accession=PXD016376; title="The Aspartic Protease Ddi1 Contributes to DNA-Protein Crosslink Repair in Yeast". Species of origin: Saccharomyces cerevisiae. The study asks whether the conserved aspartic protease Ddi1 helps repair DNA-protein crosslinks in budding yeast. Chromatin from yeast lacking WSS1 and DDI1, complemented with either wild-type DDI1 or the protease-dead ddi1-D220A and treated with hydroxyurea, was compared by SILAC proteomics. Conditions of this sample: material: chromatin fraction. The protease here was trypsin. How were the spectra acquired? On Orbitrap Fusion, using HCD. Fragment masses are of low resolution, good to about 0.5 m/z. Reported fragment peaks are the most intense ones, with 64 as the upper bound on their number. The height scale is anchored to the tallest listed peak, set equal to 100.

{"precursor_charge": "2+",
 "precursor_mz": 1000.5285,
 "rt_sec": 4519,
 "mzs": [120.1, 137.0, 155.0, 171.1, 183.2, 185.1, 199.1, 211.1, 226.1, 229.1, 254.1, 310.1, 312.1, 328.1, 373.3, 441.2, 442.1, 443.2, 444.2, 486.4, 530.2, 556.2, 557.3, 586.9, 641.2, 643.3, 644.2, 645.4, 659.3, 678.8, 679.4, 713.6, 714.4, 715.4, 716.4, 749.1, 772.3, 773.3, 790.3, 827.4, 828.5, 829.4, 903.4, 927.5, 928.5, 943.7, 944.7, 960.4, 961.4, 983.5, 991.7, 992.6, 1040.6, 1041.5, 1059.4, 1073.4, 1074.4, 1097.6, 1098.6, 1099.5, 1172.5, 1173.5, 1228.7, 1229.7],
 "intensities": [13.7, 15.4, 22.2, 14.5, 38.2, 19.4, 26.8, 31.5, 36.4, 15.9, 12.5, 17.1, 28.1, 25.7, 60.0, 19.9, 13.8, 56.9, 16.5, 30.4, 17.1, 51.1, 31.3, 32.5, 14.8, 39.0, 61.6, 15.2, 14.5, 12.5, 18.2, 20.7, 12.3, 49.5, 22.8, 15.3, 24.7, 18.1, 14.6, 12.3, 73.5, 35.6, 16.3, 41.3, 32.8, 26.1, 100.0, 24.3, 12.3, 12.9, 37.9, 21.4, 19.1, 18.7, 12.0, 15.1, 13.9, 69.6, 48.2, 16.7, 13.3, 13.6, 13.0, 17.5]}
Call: LPTEDSEMGLVLASALFAK[Label:13C(6)15N(2)] - 0.99
PTMs: a heavy SILAC label on K19
Formula: C83[13C]6H146N18[15N]2O29S
Monoisotopic mass: 1999.0427 Da
Error: -0.1 ppm
Matched intensity: 58%
Backbone bonds with an ion: 16 of 18
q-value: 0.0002
Protein: NADH-cytochrome b5 reductase 2 (MCR1, P36060)
Residues: 75-93
Organism: Saccharomyces cerevisiae
Observed mass: 1999.042 Da
Order taken from the database: L1-P2, S14-A15
Assigned peaks: 120.1 is imm(F), 137.0 is y1-H2O, 155.0 is y1, 183.2 is a2, 211.1 is b2, 226.1 is y2, 312.1 is b3, 373.3 is y3, 441.2 is b4, 486.4 is y4, 556.2 is b5, 643.3 is b6, 644.2 is y6, 645.4 is y6 iso1, 679.4 is y13^2, 715.4 is y7, 716.4 is y7 iso1, 772.3 is b7, 828.5 is y8, 829.4 is y8 iso1, 903.4 is b8, 927.5 is y9, 960.4 is b9, 961.4 is b9 iso1, 991.7 is precursor-H2O^2, 1040.6 is y10, 1073.4 is b10, 1097.6 is y11, 1098.6 is y11 iso1, 1172.5 is b11, 1228.7 is y12